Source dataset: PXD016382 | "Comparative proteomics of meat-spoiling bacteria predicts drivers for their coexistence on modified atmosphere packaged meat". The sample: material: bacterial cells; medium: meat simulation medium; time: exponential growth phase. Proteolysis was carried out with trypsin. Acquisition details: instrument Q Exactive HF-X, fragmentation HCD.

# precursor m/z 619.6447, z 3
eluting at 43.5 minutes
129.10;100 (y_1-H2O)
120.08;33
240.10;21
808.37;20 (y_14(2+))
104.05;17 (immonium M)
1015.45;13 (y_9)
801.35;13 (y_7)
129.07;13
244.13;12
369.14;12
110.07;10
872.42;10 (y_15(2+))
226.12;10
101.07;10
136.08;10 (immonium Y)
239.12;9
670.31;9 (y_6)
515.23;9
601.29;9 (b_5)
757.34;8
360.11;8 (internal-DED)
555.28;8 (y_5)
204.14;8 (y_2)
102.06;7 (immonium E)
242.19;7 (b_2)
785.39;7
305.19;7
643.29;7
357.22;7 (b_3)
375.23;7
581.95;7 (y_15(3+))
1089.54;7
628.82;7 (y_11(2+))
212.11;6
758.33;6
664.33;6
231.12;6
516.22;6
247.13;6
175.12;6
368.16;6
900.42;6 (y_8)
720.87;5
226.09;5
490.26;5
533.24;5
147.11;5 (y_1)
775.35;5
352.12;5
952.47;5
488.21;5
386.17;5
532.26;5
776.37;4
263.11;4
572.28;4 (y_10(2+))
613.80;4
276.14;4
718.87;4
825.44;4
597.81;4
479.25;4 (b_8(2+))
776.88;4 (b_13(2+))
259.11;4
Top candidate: IKDEDLKDVMDSYTGK - 99%
Calculated monoisotopic mass: 1855.8873 Da; Error: +13.4 ppm; Matched intensity: 47%; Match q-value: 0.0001; Source protein: Foldase protein PrsA (prsA, A0AAW8RA13); Observed mass: 1855.912 Da; Residues the ladder does not order: E4-D5, S12-Y13
Apparently also in the isolation window: QQEFQNMELTHHYGEIDKLD (4+, m/z 619.55): 247.13 = y_2 | 375.23 = y_3 | 386.17 = b_3 | 490.26 = y_4 | 533.24 = b_4 | 775.35 = b_6 | 952.47 = y_8 | 1089.54 = y_9